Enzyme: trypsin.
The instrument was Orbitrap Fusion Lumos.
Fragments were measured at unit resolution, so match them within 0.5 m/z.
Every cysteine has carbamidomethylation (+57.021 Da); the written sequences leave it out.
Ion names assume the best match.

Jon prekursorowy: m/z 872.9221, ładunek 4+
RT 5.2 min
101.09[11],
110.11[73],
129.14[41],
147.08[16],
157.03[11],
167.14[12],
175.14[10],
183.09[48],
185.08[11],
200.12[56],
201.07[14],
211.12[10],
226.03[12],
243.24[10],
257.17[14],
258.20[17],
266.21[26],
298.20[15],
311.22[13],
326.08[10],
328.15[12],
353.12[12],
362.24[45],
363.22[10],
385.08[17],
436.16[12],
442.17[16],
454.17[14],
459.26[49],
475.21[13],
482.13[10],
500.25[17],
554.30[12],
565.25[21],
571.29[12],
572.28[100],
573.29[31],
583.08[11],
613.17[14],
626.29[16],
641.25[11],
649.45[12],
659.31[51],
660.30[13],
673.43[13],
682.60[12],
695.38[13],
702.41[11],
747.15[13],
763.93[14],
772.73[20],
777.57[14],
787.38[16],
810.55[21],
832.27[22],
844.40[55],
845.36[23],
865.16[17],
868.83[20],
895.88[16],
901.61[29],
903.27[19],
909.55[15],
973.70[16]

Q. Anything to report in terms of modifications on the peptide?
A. Negative.

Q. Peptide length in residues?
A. The peptide is 33 residues long.

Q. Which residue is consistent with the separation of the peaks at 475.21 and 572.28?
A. The distance between the peaks is 97.07, which fits the residue mass of proline (P), 97.05.

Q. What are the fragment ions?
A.
m/z 147.08: y(1) +K
m/z 362.24: y(3) +SQ
m/z 475.21: y(4) +L
m/z 572.28: y(5) +P
m/z 659.31: y(6) +S
m/z 787.38: y(7) +Q
m/z 844.40: y(8) +G
m/z 200.12: b(2) +AQ
m/z 328.15: b(3) +Q
m/z 442.17: b(4) +N
m/z 626.29: b(12)^2+
m/z 909.55: b(17)^2+
m/z 129.14: y(1)-H2O
m/z 257.17: y(2)-H2O
m/z 554.30: y(5)-H2O
m/z 183.09: b(2)-NH3
m/z 641.25: b(6)-NH3 or y(6)-H2O
m/z 973.70: b(18)^2+ or y(9)
m/z 110.11: imm(H)
m/z 363.22: y(3) isotope
m/z 573.29: y(5) isotope
m/z 660.30: y(6) isotope
m/z 845.36: y(8) isotope

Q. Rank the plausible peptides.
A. AQQNTDKDAAAHLQTSHKPSAEDAEGQSPLSQK [near certain, 99%]

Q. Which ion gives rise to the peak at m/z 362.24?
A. The annotation at m/z 362.24 is y(3), which stands for the last 3 residues (SQK), charge 1+.

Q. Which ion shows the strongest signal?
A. m/z 572.28 is labelled y(5), which refers to the last 5 residues (PLSQK), charge 1+.